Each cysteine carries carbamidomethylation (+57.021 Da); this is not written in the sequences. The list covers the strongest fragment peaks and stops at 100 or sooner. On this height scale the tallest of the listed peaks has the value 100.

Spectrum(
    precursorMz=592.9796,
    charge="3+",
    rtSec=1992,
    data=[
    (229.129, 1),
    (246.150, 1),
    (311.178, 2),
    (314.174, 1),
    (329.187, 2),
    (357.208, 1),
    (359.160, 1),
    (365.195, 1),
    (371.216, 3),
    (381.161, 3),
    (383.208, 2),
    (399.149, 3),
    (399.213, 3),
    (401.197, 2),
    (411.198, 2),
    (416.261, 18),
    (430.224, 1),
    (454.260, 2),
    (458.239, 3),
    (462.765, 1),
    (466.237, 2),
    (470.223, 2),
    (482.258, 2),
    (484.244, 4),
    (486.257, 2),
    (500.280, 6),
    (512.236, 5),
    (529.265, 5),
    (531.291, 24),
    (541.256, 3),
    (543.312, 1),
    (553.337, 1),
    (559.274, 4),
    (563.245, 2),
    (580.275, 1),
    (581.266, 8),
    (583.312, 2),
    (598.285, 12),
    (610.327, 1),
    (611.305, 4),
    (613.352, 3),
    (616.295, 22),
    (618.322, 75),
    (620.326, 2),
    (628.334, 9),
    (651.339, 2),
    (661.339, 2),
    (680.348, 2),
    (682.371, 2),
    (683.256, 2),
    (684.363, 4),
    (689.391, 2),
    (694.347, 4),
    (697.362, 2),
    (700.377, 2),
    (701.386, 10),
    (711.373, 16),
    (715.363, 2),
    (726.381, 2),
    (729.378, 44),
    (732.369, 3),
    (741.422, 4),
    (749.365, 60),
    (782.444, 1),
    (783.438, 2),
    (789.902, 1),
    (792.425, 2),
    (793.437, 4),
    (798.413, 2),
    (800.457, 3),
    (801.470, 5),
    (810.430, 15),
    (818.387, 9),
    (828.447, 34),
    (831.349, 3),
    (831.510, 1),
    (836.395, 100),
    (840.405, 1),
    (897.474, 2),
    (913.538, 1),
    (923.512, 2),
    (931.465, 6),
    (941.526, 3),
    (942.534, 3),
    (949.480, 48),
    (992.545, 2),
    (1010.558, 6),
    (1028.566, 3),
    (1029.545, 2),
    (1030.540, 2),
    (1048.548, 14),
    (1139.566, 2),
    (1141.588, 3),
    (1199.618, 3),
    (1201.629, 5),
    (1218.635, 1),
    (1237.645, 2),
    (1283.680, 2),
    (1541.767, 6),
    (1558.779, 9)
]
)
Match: SLQETGIVLSMSDGIAR
Assignment confidence: almost certain
Modified residues: none | Elemental formula: C74H129N21O27S | Monoisotopic mass: 1775.9087 Da | Mass error: +4.6 ppm | Share of listed intensity explained: 76% | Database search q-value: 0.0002 | Organism: Phytophthora nicotianae | Observed mass: 1775.917 Da | Residues whose order the peaks leave open: S1-T5, G14-R17
Fragment assignments: [(229.129, "y2-NH3+"), (359.160, "internal QET"), (416.261, "y4+"), (466.237, "y9-H2O++"), (531.291, "y5+"), (559.274, "b5+"), (598.285, "b6-H2O+"), (616.295, "b6+"), (618.322, "y6+"), (701.386, "a7+"), (711.373, "b7-H2O+"), (729.378, "b7+"), (749.365, "y7+"), (800.457, "a8+"), (810.430, "b8-H2O+"), (818.387, "y8-H2O+"), (828.447, "b8+"), (836.395, "y8+"), (913.538, "a9+"), (931.465, "y9-H2O+"), (941.526, "b9+"), (942.534, "b9+ 13C"), (949.480, "y9+"), (1010.558, "b10-H2O+"), (1028.566, "b10+"), (1030.540, "y10-H2O+"), (1048.548, "y10+"), (1141.588, "b11-H2O+"), (1201.629, "y12-NH3+"), (1558.779, "y15-H2O+")]

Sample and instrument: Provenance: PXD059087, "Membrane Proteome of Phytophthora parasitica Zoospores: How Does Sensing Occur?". Sample organism: Phytophthora nicotianae. The sample: material: zoospore flagella membrane fraction; time: zoospore stage; medium: V8 liquid medium, then 2% water agar for 7 days, zoospores released in water; extract: membrane-enriched (Mem-PER), SDS-PAGE gel band in-gel tryptic digest. For digestion, trypsin was used. The data come from timsTOF Pro.